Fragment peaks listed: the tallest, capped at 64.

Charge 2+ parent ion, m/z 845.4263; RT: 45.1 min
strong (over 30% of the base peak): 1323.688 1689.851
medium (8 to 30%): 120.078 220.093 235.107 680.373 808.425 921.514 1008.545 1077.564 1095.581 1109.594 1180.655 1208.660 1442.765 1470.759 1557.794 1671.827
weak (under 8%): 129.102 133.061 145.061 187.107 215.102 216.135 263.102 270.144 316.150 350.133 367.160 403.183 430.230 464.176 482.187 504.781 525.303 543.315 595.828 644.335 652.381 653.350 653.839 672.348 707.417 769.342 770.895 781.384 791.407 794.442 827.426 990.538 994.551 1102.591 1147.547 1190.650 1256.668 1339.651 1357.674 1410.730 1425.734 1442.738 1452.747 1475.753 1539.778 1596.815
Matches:
1. VDSKLHQLSSIDFSGG (0.99)
Modifications: none
Share of listed intensity explained: 83%
Bond coverage: 12 of 15
Protein: Low-density lipoprotein receptor-related protein 8 (LRP8, Q14114)
Protein positions: 601-616
Measured neutral mass: 1688.838 Da
Residues whose order the peaks leave open: V1-D2, S3-K4
Labelled peaks: b12 at 1323.688, p at 1689.851, b13 at 1470.759, b11 at 1208.660, b8 at 921.514, b10 at 1095.581, b7 at 808.425, y3 at 220.093, a13 at 1442.765, b10-H2O at 1077.564, b6 at 680.373, b14 at 1557.794, int. FS at 235.107, b9 at 1008.545, imm F at 120.078, b11-H2O at 1190.650, y11 at 1147.547, y4 at 367.160, y14 at 1475.753, b5-H2O at 525.303, b14-H2O at 1539.778, b13-H2O at 1452.747, int. SG at 145.061, int. DFS at 350.133, int. DF at 263.102, int. SID at 316.150, int. SSID at 403.183, b2 at 215.102, b15-H2O at 1596.815, b12-H2O²⁺ at 653.350, y5 at 482.187, b12-NH3²⁺ at 653.839, b5 at 543.315, y2 at 133.061, b7-NH3 at 791.407, b9-H2O at 990.538, y5-H2O at 464.176, b11-H2O²⁺ at 595.828, y8 at 769.342, a2 at 187.107, b4 at 430.230, b9²⁺ at 504.781, a6 at 652.381, b14-NH3²⁺ at 770.895, int. SK at 216.135

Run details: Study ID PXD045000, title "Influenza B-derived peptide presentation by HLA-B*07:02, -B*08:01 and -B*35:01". Source organism: Homo sapiens. Conditions of this sample: strain: C1R.B*07:02; material: B-lymphoblastoid cells; genotype: transfected with HLA-B*07:02; treatment: uninfected; extract: HLA class I peptides immunopurified with W6/32 antibody; fraction: pool 8. Digestion protocol: none (no protease). MS/MS acquired on Q Exactive.